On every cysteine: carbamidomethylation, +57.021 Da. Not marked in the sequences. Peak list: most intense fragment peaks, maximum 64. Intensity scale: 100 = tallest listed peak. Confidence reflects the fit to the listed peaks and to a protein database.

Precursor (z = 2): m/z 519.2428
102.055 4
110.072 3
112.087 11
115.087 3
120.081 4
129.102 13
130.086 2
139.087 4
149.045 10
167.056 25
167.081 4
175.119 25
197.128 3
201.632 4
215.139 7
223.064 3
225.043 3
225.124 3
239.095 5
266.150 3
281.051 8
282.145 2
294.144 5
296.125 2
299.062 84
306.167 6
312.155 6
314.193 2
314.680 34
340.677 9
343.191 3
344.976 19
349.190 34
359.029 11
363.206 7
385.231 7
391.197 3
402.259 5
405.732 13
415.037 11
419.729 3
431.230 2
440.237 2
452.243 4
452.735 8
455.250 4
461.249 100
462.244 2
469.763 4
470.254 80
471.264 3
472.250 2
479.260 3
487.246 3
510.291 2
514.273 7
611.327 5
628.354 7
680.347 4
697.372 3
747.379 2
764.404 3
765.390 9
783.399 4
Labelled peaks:
y1	175.119
y3	402.259
y5	628.354
y5 2+	314.680
y2-NH3	314.193
y3-NH3	385.231
y4-NH3	514.273
y5-NH3	611.327
y5-NH3 2+	306.167
y6-H3PO4	697.372
y6-H3PO4 2+	349.190
y7-H3PO4 2+	405.732
b2-H2O	225.124
b3-H3PO4	312.155
b7-H3PO4	765.390
a1	102.055
a2	215.139
parent-H3PO4 2+	470.254
Imm-R-NH3	112.087
Top candidate: ELS[Phospho]PEARR
Match confidence: secure
Intensity explained: 40%; Source protein: Coiled-coil domain-containing protein 167 (CCDC167, Q9P0B6); Taxon: Homo sapiens; Residues whose order the peaks leave open: E1-S3, P4-E5, A6-R7

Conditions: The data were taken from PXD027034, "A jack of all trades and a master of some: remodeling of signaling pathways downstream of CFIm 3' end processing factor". This sample is of Homo sapiens origin. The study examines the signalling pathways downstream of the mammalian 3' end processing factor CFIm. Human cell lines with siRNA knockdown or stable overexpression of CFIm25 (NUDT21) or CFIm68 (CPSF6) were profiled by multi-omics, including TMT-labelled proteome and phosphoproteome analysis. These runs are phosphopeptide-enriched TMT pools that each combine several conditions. Recorded for this sample: material: cultured cells (cell line). Instrument for these spectra: Q Exactive HF.